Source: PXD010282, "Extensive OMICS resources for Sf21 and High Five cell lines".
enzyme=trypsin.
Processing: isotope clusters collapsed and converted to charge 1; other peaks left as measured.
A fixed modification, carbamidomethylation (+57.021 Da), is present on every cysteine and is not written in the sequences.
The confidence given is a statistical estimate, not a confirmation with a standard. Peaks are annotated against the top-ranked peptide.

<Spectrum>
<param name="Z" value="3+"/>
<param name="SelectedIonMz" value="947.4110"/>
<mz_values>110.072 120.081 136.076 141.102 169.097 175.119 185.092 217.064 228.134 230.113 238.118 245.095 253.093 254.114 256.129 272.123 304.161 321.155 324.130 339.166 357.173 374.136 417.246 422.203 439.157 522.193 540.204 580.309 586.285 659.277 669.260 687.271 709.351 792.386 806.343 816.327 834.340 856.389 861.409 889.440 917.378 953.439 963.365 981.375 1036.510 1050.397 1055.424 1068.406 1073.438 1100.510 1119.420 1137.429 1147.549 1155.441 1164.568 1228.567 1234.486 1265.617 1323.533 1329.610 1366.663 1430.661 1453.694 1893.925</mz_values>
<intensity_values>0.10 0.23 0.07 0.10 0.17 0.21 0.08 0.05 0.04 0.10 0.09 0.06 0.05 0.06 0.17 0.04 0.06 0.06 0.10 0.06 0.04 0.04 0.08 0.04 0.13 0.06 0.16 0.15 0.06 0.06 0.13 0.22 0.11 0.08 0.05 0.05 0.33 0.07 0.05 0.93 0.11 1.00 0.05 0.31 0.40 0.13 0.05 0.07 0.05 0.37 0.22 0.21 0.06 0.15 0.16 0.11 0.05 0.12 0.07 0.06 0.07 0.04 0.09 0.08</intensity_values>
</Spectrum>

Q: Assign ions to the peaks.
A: 175.119: y1+ +R | 304.161: y2+ +E | 417.246: y3+ +L | 580.309: y4+ +Y | 709.351: y5+ +E | 856.389: y6+ +M(ox) | 953.439: y7+ +P | 1100.510: y8+ +F | 1228.567: y9+ +Q | 1329.610: y10+ +T | 1430.661: y11+ +T | 324.130: b3+ +DAH | 439.157: b4+ +D | 540.204: b5+ +T | 687.271: b6+ +F | 834.340: b7+ +F | 981.375: b8+ +M(ox) | 1068.406: b9+ +S | 1155.441: b10+ +S | 1323.533: b12+ +PA | 792.386: y6-CH4SO+ | 889.440: y7-CH4SO+ | 1036.510: y8-CH4SO+ | 1164.568: y9-CH4SO+ | 1265.617: y10-CH4SO+ | 1366.663: y11-CH4SO+ | 1453.694: y12-CH4SO+ | 522.193: b5-H2O+ | 669.260: b6-H2O+ | 816.327: b7-H2O+ | 917.378: b8-CH4SO+ | 963.365: b8-H2O+ | 1050.397: b9-H2O+ | 1137.429: b10-H2O+ | 1234.486: b11-H2O+ | 659.277: a6+ | 806.343: a7+ | 141.102: PA-CO internal | 169.097: PA internal | 185.092: SP internal | 230.113: TQ internal | 238.118: SPA-H2O internal | 245.095: PM(ox) internal | 253.093: HD internal | 254.114: SSP-H2O internal | 256.129: SPA internal | 272.123: SSP internal | 374.136: PM(ox)E internal | 586.285: PASTTQ internal | 110.072: Imm-H | 120.081: Imm-F | 136.076: Imm-Y

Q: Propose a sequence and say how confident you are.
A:
- DAHDTFFM(ox)SSPASTTQFPM(ox)EYLER (prob. 99%)

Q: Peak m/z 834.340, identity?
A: That's b7+ at m/z 834.340, in other words the first 7 residues (DAHDTFF), charge 1+.